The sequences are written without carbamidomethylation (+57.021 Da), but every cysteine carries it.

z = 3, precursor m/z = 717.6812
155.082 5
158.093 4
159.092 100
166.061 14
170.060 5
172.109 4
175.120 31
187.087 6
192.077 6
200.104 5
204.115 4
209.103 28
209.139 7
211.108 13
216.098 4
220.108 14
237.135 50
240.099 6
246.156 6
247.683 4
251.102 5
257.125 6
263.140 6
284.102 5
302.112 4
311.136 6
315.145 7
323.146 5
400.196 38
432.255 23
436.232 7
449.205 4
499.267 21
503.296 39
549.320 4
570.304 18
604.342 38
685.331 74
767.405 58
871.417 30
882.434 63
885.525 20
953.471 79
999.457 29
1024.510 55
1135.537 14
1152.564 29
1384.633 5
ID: VHYVADWQQAADYTASVAR
ID confidence: 99%
Formula: C96H139N27O30
Precursor mass error: +1.7 ppm
Bond coverage: 16 of 18
Precursor neutral mass: 2150.022 Da
Fragment matches: immonium W (159.092); y9 (953.471); b6 (685.331); y8 (882.434); y7 (767.405); y10 (1024.510); b2 (237.135); y5 (503.296); y6 (604.342); b3 (400.196); y1 (175.120); b7 (871.417); y11 (1152.564); b8 (999.457); y4 (432.255); b4 (499.267); b5 (570.304); y11-NH3 (1135.537); a2 (209.139); int. WQ (315.145); y2 (246.156); int. QQ (257.125); int. YV (263.140); b12 (1384.633); int. QA (200.104); int. DW (302.112); int. YVAD (449.205); int. QA-CO (172.109); y1-NH3 (158.093)

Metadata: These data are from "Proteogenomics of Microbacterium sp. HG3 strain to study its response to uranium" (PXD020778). Origin (species): Microbacterium sp. Sample details: strain: HG3. The digest was prepared with trypsin. Spectrometer: Q Exactive HF.